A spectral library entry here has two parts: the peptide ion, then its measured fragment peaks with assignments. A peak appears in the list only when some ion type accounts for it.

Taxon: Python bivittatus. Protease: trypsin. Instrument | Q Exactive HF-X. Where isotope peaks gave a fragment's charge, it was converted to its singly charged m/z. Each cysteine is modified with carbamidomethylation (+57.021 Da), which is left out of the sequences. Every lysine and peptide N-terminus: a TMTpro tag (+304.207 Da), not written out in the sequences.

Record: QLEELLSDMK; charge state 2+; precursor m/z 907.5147
| 305.214 | 27.7 | whole tag
| 433.273 | 28.2 | b1
| 451.320 | 63.8 | y1
| 546.357 | 9.8 | b2
| 675.401 | 16.4 | b3
| 697.389 | 8.1 | y3
| 784.419 | 23.4 | y4
| 804.443 | 22.5 | b4
| 899.005 | 3.9 | precursor-NH3²⁺
| 917.527 | 28.8 | b5
| 1010.587 | 9.4 | y6
| 1030.611 | 23.0 | b6
| 1117.644 | 4.2 | b7
| 1139.628 | 7.4 | y7
| 1232.670 | 23.5 | b8
| 1268.677 | 6.2 | y8
| 1363.715 | 5.1 | b9
| 1381.760 | 7.9 | y9
| 1814.022 | 100.0 | precursor
Match probability: 99%

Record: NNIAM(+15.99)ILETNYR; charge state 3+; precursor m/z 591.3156
| 136.076 | 3.6 | imm Y
| 158.092 | 3.5 | y1-NH3
| 175.119 | 9.1 | y1
| 215.139 | 2.3 | internal LE-CO
| 219.080 | 5.6 | internal AM(+15.99)
| 233.132 | 6.5 | internal M(+15.99)I-CO
| 243.134 | 2.4 | internal LE
| 261.127 | 2.3 | internal M(+15.99)I
| 305.215 | 4.4 | whole tag
| 321.156 | 4.7 | y2-NH3
| 338.182 | 3.1 | y2
| 419.257 | 15.1 | b1
| 435.199 | 3.4 | y3-NH3
| 452.225 | 4.3 | y3
| 505.306 | 8.1 | a2
| 516.274 | 2.0 | b2-NH3
| 533.301 | 100.0 | b2
| 536.245 | 2.6 | y4-NH3
| 553.273 | 22.9 | y4
| 618.389 | 21.2 | a3
| 646.384 | 44.9 | b3
| 664.305 | 4.1 | y5-H2O
| 682.316 | 34.7 | y5
| 689.426 | 2.2 | a4
| 700.395 | 2.2 | b4-NH3
| 717.422 | 48.3 | b4
| 795.400 | 47.2 | y6
| 800.459 | 6.8 | b5-CH4SO
| 864.457 | 21.2 | b5
| 908.484 | 28.5 | y7
| 991.521 | 22.6 | y8-CH4SO
| 1055.519 | 4.2 | y8
| 1062.558 | 18.3 | y9-CH4SO
| 1126.557 | 2.9 | y9
Match probability: 99%

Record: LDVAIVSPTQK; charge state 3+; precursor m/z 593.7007
| 157.097 | 4.2 | internal SP-CO
| 171.113 | 7.5 | internal VA
| 185.092 | 3.9 | internal SP
| 187.108 | 4.6 | internal VS
| 199.108 | 5.5 | internal PT
| 230.114 | 1.8 | internal TQ
| 290.193 | 1.7 | y2²⁺
| 305.214 | 9.5 | whole tag
| 418.299 | 8.0 | b1
| 451.320 | 39.3 | y1
| 533.326 | 20.0 | b2
| 562.352 | 12.0 | y2-NH3
| 579.379 | 18.2 | y2
| 604.399 | 2.1 | a3
| 632.394 | 24.6 | b3
| 662.415 | 2.8 | y3-H2O
| 675.436 | 3.0 | a4
| 680.426 | 20.4 | y3
| 703.431 | 100.0 | b4
| 759.466 | 2.8 | y4-H2O
| 777.479 | 41.9 | y4
| 788.521 | 4.6 | a5
| 816.515 | 47.3 | b5
| 864.511 | 14.6 | y5
| 915.584 | 8.2 | b6
| 963.581 | 1.8 | y6
| 984.605 | 2.7 | b7-H2O
| 1002.615 | 3.2 | b7
Match probability: 99%

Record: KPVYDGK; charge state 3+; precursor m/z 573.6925
| 305.214 | 31.6 | whole tag
| 451.320 | 31.2 | y1
| 508.341 | 61.2 | y2
| 623.369 | 19.4 | y3
| 709.521 | 35.3 | a1
| 737.516 | 62.4 | b1
| 786.432 | 32.5 | y4
| 905.643 | 9.8 | a3
| 933.638 | 13.7 | b3
| 982.553 | 100.0 | y6
| 1096.702 | 8.8 | b4
| 1211.727 | 27.9 | b5
| 1719.061 | 72.3 | precursor
Match probability: 99%